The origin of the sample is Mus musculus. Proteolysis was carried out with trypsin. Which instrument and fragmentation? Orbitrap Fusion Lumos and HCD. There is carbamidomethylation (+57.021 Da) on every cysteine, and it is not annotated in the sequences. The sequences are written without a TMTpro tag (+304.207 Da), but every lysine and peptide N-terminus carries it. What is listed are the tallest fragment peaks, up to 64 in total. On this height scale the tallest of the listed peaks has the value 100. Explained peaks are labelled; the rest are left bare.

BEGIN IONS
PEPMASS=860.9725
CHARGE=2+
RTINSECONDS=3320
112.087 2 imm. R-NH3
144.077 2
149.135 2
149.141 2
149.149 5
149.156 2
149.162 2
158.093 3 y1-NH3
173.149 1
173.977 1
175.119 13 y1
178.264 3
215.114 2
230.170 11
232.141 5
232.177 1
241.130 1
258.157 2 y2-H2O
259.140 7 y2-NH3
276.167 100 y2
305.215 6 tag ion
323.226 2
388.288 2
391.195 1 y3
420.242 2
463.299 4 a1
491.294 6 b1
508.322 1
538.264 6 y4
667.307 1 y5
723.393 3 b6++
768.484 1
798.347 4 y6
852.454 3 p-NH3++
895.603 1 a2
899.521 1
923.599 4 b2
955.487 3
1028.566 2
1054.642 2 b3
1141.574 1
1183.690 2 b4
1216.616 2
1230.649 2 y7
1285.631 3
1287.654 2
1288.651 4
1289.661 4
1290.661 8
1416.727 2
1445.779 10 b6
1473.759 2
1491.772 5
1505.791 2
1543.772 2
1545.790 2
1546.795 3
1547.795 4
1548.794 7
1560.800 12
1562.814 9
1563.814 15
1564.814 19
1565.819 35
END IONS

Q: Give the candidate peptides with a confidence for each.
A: WKMEFDTR
Certainty: confident, 99%

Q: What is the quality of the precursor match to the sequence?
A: Error +2.4 ppm vs. calculated m/z 860.9705.

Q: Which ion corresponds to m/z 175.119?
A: m/z 175.119 is y1: the last residue (R), charge 1+.

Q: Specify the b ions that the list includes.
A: b1, b2, b3, b4 and b6.

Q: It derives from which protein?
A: NADH dehydrogenase [ubiquinone] iron-sulfur protein 4, mitochondrial (Ndufs4, Q9CXZ1), residues 97 to 104.